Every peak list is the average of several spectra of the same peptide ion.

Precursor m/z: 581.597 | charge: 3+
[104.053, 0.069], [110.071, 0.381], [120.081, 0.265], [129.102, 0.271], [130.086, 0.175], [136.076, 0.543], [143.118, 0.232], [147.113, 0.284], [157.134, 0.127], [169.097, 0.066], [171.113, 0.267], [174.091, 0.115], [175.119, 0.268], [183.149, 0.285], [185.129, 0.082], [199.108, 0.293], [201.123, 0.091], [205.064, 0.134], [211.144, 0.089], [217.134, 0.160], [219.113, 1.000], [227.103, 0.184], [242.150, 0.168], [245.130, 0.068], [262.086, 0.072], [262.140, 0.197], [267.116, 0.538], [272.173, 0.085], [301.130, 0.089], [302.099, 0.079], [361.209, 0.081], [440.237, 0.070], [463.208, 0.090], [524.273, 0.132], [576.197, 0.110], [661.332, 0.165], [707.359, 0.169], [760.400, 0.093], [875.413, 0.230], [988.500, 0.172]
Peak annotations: 147.113 -> y(1), 262.140 -> y(2), 361.209 -> y(3), 524.273 -> y(4), 661.332 -> y(5), 760.400 -> y(6), 129.102 -> y(1)-H2O, 130.086 -> y(1)-NH3, 267.116 -> a(2), 576.197 -> int(PESM[Oxidation]D), 104.053 -> M immonium, 110.071 -> H immonium, 136.076 -> Y immonium
Leading candidate: YMPESM[Oxidation]DIVHYVDK
Confidence in the match: medium, 65%
Alternatives: YM[Oxidation]PESMDIVHYVDK, very low, 30%
Protein: Glutaredoxin 2 (grxB, P0AC59); Residues: 58-71; Taxon: Escherichia coli

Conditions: The sample material stems from Escherichia coli. Fragmentation type: HCD.